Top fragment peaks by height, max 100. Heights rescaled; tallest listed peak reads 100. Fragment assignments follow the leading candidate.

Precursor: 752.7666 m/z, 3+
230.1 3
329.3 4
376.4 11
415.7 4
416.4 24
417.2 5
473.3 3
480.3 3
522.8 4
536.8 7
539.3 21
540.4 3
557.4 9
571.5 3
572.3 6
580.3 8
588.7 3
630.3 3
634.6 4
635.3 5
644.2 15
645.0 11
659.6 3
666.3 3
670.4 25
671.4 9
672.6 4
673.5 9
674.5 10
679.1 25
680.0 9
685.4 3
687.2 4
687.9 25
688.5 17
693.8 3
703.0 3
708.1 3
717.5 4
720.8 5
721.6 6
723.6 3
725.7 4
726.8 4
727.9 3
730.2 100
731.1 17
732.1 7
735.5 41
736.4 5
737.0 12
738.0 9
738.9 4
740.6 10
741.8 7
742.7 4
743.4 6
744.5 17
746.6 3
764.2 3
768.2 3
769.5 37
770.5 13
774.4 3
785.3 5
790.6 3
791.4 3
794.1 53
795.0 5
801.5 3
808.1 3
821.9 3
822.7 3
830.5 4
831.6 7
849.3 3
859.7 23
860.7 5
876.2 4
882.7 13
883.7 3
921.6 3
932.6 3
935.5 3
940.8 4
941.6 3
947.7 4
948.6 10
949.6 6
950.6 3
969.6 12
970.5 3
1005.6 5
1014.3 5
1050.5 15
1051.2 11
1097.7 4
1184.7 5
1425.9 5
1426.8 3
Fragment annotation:
- 376.4: y1
- 539.3: y2
- 670.4: y3
- 769.5: y4
- 882.7: y5
- 969.6: y6
- 1097.7: y7
- 1184.7: y8
- 1425.9: y10
- 831.6: b3
- 416.4: b3^2+
- 580.3: b6^2+
- 644.2: b7^2+
- 687.9: b8^2+
- 744.5: b9^2+
- 794.1: b10^2+
- 859.7: b11^2+
- 679.1: b8-H2O^2+
- 735.5: b9-H2O^2+
- 688.5: a2
- 540.4: y2 13C
- 671.4: y3 13C
- 770.5: y4 13C
- 883.7: y5 13C
- 970.5: y6 13C
- 1426.8: y10 13C
Suggested sequence: [TMT6plex]-EK[TMT6plex]DQLSQSIVMYK[TMT6plex], secure
Molecular formula: C92[13C]12H173N20[15N]3O29S
Precursor mass error: -1.1 ppm
Matched intensity: 47%
Bond coverage: 9 of 12
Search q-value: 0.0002
Source protein: Structural maintenance of chromosomes flexible hinge domain-containing protein 1 (SMCHD1, A6NHR9)
Residues: 1629-1641
Species: Homo sapiens
Precursor neutral mass: 2255.278 Da
Stretches of unproven order: E1-D3, Q4-L5

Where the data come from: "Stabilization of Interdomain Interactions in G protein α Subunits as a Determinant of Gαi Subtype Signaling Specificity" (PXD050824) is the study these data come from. Sampled organism(s): Homo sapiens. Proteolysis was carried out with trypsin. Spectra were recorded on Orbitrap Fusion using CID fragmentation. MS2 resolution: low (0.5 m/z tolerance).